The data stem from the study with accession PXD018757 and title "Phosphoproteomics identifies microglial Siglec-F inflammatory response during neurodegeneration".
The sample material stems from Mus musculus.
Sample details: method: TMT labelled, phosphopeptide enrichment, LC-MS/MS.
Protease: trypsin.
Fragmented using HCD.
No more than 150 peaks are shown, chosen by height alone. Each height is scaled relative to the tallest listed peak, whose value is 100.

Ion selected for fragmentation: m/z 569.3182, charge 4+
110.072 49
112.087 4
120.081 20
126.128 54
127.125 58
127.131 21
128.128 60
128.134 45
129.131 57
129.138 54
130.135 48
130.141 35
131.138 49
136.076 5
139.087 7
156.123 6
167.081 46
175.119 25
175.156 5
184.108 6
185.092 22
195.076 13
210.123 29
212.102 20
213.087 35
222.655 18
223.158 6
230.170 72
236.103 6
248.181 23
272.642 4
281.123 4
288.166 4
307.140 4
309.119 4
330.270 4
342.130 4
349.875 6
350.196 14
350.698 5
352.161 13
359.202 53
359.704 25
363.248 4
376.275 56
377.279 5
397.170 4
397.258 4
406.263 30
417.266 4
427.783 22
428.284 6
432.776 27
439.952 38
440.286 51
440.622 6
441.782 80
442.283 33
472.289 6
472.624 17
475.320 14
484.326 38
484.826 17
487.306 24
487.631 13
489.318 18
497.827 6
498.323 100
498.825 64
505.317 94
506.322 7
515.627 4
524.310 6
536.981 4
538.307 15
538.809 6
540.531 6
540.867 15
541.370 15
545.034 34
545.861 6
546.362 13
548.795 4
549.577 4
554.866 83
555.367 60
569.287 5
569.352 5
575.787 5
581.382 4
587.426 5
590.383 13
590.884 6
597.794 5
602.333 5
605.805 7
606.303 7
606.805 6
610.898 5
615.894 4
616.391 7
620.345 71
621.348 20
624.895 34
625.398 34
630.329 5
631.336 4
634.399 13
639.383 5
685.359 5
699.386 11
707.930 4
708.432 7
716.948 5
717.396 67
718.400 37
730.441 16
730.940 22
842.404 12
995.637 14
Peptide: [TMT6plex]-K[TMT6plex]HSAILAS[Phospho]PNPDEK[TMT6plex] 99%
Modified residues: a TMT 6/10/11-plex tag on the N-terminus, a TMT 6/10/11-plex tag on K1, phosphorylation on S8 and a TMT 6/10/11-plex tag on K14; Explained intensity: 71%; Bonds covered: 10 of 13; Source protein: Syntaxin-1A (Stx1a, O35526); Neutral mass: 2273.244 Da
Ion assignments: imm. H = 110.072; reporter ion = 126.128; reporter ion = 127.125; reporter ion = 127.131; reporter ion = 128.128; reporter ion = 128.134; reporter ion = 129.131; reporter ion = 129.138; reporter ion = 130.135; reporter ion = 130.141; reporter ion = 131.138; int. PN-CO = 184.108; int. PD-CO = 185.092; int. PN = 212.102; int. PD = 213.087; intact tag = 230.170; int. PDE = 342.130; y4-H2O²⁺ = 350.196; y4-H2O²⁺ M+1 = 350.698; y4²⁺ = 359.202; y4²⁺ M+1 = 359.704; y1 = 376.275; y1 M+1 = 377.279; b3-H2O²⁺ = 397.258; b3²⁺ = 406.263; b4-H2O²⁺ = 432.776; b4²⁺ = 441.782; b4²⁺ M+1 = 442.283; y2-H2O = 487.306; b5-H2O²⁺ = 489.318; b5²⁺ = 498.323; b5²⁺ M+1 = 498.825; y2 = 505.317; y2 M+1 = 506.322; b6-H2O²⁺ = 545.861; b6²⁺ = 554.866; b6²⁺ M+1 = 555.367; b7-H2O²⁺ = 581.382; b1 = 587.426; b7²⁺ = 590.383; b7²⁺ M+1 = 590.884; y3-H2O = 602.333; y3 = 620.345; y3 M+1 = 621.348; b8-H3PO4²⁺ = 624.895; b8-H3PO4²⁺ M+1 = 625.398; y4-H2O = 699.386; y4 = 717.396; y4 M+1 = 718.400; b10-H3PO4²⁺ = 730.441; b10-H3PO4²⁺ M+1 = 730.940; b5 = 995.637